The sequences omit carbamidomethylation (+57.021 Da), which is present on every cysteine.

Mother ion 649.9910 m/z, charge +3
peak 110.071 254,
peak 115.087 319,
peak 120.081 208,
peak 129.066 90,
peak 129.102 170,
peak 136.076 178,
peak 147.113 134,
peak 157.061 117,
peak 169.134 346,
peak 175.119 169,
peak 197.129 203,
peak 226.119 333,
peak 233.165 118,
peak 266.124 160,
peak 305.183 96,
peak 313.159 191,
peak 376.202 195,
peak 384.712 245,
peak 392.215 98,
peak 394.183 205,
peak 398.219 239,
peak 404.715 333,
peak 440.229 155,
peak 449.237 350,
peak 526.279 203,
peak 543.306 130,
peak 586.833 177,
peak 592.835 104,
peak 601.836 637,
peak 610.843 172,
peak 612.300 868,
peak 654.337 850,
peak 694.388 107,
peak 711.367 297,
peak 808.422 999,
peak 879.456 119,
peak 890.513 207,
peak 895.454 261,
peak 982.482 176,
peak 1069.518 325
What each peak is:
ion	m/z
y1 +K	147.113
y3 +SA	305.183
y4 +S	392.215
y5 +G	449.237
y6 +Y	612.300
y7 +V	711.367
y8 +P	808.422
y8^2+	404.715
y9 +S	895.454
y10 +S	982.482
y11 +S	1069.518
b3 +FIH	398.219
b4 +Q	526.279
b5 +Q	654.337
b6^2+ +P	376.202
b7 +Q	879.456
b7^2+	440.229
y1-H2O	129.102
a2	233.165
internal-PV-CO	169.134
internal-PV	197.129
internal-QP	226.119
internal-HQ	266.124
internal-HQQ	394.183
imm. H	110.071
imm. F	120.081
imm. Y	136.076
Ranking:
1. FIHQQPQSSSPVYGSSAK (almost certain, 99%)
Chemical formula: C86H130N24O28; Theoretical neutral mass: 1946.9486 Da; Precursor mass error: +1.3 ppm; Bond coverage: 14 of 17; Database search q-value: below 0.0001; Taxon: Homo sapiens; Precursor neutral mass: 1946.951 Da; Order taken from the database: F1-H3, S16-A17

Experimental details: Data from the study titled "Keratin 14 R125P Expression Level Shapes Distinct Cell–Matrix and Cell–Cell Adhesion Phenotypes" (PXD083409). Sample origin: Homo sapiens. Conditions of this sample: material: integrin adhesion complexes from keratinocytes; time: 72 h culture; extract: DTBP-crosslinked integrin adhesion complex isolation, in-gel trypsin digestion. Cleaved with trypsin. The mass spectrometer used for acquisition was Q Exactive HF.